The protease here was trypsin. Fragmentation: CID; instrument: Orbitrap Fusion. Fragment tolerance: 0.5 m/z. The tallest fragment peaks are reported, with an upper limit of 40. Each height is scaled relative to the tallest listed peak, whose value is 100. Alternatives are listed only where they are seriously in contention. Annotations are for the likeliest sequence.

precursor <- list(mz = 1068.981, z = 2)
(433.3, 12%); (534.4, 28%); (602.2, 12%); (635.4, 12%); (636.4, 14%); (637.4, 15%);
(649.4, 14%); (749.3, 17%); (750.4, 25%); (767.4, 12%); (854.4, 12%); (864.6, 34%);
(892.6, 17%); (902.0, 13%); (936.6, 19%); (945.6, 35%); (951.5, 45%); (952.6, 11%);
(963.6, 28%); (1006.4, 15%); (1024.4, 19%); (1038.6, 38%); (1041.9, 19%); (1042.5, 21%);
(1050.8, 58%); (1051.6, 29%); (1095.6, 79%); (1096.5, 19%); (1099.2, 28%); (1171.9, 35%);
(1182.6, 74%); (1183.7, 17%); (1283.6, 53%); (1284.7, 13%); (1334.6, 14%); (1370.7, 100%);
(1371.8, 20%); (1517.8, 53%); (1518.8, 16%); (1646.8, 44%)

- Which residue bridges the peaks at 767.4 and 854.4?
  Observed difference: 87.0. Matching residue: serine (S). Residue mass: 87.0.

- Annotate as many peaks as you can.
  433.3  y2 +GK[+229.1629]
534.4  y3 +T
649.4  y4 +D
750.4  y5 +T
864.6  y6 +N
951.5  y7 +S
1038.6  y8 +S
1095.6  y9 +G
1182.6  y10 +S
1283.6  y11 +T
1370.7  y12 +S
1517.8  y13 +F
1646.8  y14 +E
902.0  y16++ +GV
945.6  y17++ +S
767.4  b7
854.4  b8 +S
1042.5  b10 +TS
936.6  y17-H2O++
602.2  b6-H2O
749.3  b7-H2O
1024.4  b10-H2O
952.6  y7 iso1
1096.5  y9 iso1
1183.7  y10 iso1
1284.7  y11 iso1
1371.8  y12 iso1
1518.8  y13 iso1

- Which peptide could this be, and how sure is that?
  SC[+57.0215]SGVEFSTSGSSNTDTGK[+229.1629]
Probability: 0.99
Other possibilities: none in contention

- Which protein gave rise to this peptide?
  Non-selective voltage-gated ion channel VDAC2 (VDAC2, P45880), residues 46 to 64.

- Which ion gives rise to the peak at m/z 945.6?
  The signal at m/z 945.6 is annotated y17++: the last 17 residues (SGVEFSTSGSSNTDTGK), charge 2+.

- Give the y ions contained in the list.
  y2, y3, y4, y5, y6, y7, y8, y9, y10, y11, y12, y13, y14, y16 and y17.